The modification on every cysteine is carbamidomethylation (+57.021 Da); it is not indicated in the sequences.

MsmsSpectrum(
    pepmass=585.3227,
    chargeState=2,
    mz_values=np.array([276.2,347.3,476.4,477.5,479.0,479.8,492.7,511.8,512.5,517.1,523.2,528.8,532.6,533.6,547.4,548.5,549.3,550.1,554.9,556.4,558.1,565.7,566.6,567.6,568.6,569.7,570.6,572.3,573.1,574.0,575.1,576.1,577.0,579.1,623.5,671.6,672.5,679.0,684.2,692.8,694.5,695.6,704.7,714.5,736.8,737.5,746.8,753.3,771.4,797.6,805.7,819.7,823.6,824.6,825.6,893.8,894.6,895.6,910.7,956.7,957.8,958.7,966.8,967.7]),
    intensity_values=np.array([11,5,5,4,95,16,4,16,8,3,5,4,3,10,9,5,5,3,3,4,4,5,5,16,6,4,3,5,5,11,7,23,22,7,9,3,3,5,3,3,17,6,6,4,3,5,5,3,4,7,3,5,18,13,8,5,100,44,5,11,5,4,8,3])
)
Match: FKAEFPVFGK 0.99
Theoretical neutral mass: 1168.6281 Da
Mass error: +2.4 ppm
Bond coverage: 5 of 9
Neutral mass: 1168.631 Da
Ion assignments: 547.4 -> y5; 694.5 -> y6; 823.6 -> y7; 894.6 -> y8; 276.2 -> b2; 347.3 -> b3; 476.4 -> b4; 623.5 -> b5; 819.7 -> b7; 695.6 -> y6 13C; 895.6 -> y8 13C

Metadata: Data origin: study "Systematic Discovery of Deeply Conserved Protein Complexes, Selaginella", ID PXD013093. Sample origin: Selaginella moellendorffii. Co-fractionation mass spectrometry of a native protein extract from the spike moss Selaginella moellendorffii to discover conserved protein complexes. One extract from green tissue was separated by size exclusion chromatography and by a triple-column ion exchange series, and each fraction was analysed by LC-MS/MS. Native extract in Tris/NaCl/NP40 buffer; SEC or triple-column ion exchange (PolyWax, PolyWax, PolyCAT) HPLC fractionation; SP3 or ultrafiltration buffer exchange, reduction/alkylation, trypsin digest, C18 desalting; 75 min data-dependent LC-MS/MS on Orbitrap Fusion/Lumos. Sample details: run type: fraction series; material: green tissue; extract: native protein extract, size exclusion chromatography; fraction: SEC fraction 30. Digestion was done with trypsin. The mass spectrometer used for acquisition was Orbitrap Fusion Lumos. MS2 resolution: low (0.5 m/z tolerance).